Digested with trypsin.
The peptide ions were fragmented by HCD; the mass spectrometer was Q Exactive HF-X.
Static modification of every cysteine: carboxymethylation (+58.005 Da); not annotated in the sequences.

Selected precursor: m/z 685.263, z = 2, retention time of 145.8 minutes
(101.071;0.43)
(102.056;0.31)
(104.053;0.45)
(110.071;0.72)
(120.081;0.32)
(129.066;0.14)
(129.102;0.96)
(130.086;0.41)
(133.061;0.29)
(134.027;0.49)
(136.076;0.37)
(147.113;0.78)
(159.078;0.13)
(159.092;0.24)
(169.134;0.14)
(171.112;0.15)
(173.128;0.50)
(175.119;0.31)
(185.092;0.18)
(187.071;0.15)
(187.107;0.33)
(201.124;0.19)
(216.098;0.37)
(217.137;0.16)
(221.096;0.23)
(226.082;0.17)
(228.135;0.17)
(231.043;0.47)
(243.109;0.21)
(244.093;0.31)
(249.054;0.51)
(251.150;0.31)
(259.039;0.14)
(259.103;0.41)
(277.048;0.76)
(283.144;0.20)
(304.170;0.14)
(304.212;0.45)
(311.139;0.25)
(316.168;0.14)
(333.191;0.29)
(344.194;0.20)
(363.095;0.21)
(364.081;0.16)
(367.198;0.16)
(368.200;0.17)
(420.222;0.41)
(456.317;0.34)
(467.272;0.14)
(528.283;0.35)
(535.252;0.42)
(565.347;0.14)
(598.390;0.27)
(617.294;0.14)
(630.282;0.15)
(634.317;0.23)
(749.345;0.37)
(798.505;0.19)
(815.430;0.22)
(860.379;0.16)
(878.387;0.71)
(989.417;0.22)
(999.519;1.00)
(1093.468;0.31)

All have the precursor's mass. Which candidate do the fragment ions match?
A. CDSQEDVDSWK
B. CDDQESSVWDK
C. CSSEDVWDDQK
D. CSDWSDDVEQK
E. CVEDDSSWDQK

Selected: A, CDSQEDVDSWK. b and y ion matches: 10 for A, 4 for B, 2 for C, 3 for D and 1 for E.

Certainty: high
Labelled peaks:
m/z 147.11: y(1)
m/z 333.19: y(2)
m/z 420.22: y(3)
m/z 535.25: y(4)
m/z 634.32: y(5)
m/z 749.35: y(6)
m/z 878.39: y(7)
m/z 1093.47: y(9)
m/z 277.05: b(2)
m/z 364.08: b(3)
m/z 129.10: y(1)-H2O
m/z 130.09: y(1)-NH3
m/z 316.17: y(2)-NH3
m/z 617.29: y(5)-NH3
m/z 860.38: y(7)-H2O
m/z 989.42: y(8)-NH3
m/z 259.04: b(2)-H2O
m/z 134.03: a(1)
m/z 249.05: a(2)
m/z 101.07: Q immonium
m/z 102.06: E immonium
m/z 159.09: W immonium